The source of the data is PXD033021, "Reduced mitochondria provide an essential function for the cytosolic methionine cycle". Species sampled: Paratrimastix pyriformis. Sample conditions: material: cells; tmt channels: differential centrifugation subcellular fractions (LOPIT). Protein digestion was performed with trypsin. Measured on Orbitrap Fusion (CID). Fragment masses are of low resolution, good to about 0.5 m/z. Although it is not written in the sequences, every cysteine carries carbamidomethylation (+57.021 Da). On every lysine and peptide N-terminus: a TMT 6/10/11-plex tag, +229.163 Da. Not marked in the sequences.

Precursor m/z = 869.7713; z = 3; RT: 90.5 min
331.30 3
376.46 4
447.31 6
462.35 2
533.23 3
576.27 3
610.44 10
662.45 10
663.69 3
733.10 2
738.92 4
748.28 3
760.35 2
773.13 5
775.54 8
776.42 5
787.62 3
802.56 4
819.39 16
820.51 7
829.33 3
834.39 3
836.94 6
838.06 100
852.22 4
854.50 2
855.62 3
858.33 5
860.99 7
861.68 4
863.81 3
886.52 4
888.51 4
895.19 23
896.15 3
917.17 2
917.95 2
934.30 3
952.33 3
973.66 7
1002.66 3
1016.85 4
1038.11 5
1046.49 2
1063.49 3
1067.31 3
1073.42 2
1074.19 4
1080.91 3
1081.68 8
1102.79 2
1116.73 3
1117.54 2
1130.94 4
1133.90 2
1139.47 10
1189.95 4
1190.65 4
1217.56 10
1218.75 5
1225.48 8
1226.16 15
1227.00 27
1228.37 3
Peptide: TMAEILNEQEREDNEEAK
Match confidence: very strong
Calculated monoisotopic mass: 2606.2900 Da; Explained intensity: 31%; Cleavages seen: 13 of 17; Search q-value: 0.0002; Observed mass: 2606.292 Da; Order not shown by the fragments: Q9-E10, E12-D13, N14-E15, A17-K18
Peaks accounted for:
b13^2: 895.19
y5: 819.39
y8^2: 610.44
b4: 662.45
y17^2: 1139.47
b5: 775.54
y14^2: 973.66
y5 M+1: 820.51
y2: 447.31
y15^2: 1038.11
b5 M+1: 776.42
b6: 888.51
y10^2: 738.92
y7: 1063.49
b1: 331.30
y3: 576.27
b7: 1002.66
b3: 533.23
b2: 462.35